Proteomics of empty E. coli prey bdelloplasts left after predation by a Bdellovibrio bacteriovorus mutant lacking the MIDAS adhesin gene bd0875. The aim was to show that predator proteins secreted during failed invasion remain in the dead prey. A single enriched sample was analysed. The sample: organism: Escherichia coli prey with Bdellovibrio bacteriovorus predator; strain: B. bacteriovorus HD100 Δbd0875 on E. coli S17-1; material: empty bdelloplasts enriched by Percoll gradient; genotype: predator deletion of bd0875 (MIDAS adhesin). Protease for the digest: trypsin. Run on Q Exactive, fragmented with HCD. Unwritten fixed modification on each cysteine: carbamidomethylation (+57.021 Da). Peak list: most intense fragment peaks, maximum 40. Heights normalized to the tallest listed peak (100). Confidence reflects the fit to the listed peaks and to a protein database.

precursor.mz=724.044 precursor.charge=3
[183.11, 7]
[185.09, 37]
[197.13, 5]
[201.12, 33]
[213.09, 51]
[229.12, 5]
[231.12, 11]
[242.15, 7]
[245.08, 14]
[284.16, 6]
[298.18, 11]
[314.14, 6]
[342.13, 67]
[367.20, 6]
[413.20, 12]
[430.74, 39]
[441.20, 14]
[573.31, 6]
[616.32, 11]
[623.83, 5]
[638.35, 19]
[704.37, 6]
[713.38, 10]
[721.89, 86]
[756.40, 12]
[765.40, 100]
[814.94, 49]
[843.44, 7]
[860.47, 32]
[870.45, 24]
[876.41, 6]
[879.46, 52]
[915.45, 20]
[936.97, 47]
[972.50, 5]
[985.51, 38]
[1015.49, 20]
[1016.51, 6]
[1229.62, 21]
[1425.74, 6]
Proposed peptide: VTPDEVSPVTLGDNLTSNRR (0.90)
Formula: C90H152N28O34
Monoisotopic mass: 2169.1026 Da
Backbone bonds with an ion: 9 of 19
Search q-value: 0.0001
Residues whose order the peaks leave open: V1-T2, P8-V9, L11-D13, N14-R20
Identified fragments:
[183.11, 7] "b2-H2O"
[185.09, 37] "internal-SP"
[197.13, 5] "internal-PV"
[201.12, 33] "b2"
[213.09, 51] "internal-PD"
[229.12, 5] "internal-EV"
[231.12, 11] "?"
[242.15, 7] "?"
[245.08, 14] "internal-DE"
[284.16, 6] "internal-VSP"
[298.18, 11] "b3"
[314.14, 6] "internal-TPD"
[342.13, 67] "internal-PDE"
[367.20, 6] "?"
[413.20, 12] "b4"
[430.74, 39] "y7++"
[441.20, 14] "internal-PDEV"
[573.31, 6] "y10++"
[616.32, 11] "y5-NH3"
[623.83, 5] "y11++"
[638.35, 19] "?"
[704.37, 6] "?"
[713.38, 10] "y13-NH3++"
[721.89, 86] "y13++"
[756.40, 12] "y14-H2O++"
[765.40, 100] "y14++"
[814.94, 49] "y15++"
[843.44, 7] "y7-NH3"
[860.47, 32] "y7"
[870.45, 24] "y16-H2O++"
[876.41, 6] "?"
[879.46, 52] "y16++"
[915.45, 20] "?"
[936.97, 47] "y17++"
[972.50, 5] "?"
[985.51, 38] "y18++"
[1015.49, 20] "y9-NH3"
[1016.51, 6] "?"
[1229.62, 21] "y11-NH3"
[1425.74, 6] "y13-NH3"